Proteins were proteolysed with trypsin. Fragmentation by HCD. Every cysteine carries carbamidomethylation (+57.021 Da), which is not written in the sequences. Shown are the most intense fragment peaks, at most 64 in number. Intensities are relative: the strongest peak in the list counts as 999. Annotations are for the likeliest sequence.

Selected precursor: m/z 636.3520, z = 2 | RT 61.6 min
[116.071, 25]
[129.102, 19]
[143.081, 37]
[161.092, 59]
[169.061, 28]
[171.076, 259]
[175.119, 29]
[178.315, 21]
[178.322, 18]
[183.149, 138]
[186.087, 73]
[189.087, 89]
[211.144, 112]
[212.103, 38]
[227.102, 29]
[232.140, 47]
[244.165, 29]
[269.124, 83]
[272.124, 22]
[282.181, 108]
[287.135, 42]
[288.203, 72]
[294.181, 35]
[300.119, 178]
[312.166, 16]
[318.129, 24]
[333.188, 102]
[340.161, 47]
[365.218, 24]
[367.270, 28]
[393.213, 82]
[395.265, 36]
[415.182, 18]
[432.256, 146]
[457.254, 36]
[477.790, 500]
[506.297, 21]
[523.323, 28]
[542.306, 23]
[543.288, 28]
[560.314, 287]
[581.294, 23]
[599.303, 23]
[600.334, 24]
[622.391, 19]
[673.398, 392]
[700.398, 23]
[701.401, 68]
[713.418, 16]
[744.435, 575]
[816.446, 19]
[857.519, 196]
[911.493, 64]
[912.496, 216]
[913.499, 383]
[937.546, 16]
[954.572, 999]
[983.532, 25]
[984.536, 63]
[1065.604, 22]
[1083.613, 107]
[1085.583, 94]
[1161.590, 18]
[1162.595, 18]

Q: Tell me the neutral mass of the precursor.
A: A neutral mass of 1270.689 Da follows from (m/z − 1.00728) × 2.

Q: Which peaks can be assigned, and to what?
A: y1 +R 175.12 | y2 +G 232.14 | y3 +T 333.19 | y4 +V 432.26 | y5 +Q 560.31 | y6 +L 673.40 | y7 +A 744.44 | y8 +L 857.52 | y9 +P 954.57 | y9^2 477.79 | y10 +E 1083.61 | y10^2 542.31 | b2 +ST 189.09 | b3 +E 318.13 | b4 +P 415.18 | b6 +LA 599.30 | y5-17 543.29 | y9-17 937.55 | y10-18 1065.60 | b2-18 171.08 | b3-18 300.12 | b6-18 581.29 | a2 161.09 | int(PL-28) 183.15 | int(PL) 211.14 | int(EP) 227.10 | int(PLA) 282.18 | int(PLAL) 395.27 | int(PLALQ) 523.32 | int(PLALQV) 622.39

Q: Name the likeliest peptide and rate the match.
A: {"STEPLALQVTGR": 0.99}

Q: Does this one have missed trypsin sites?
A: None present.

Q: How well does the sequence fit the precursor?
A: Theory gives m/z 636.3513; the error is then +1.0 ppm.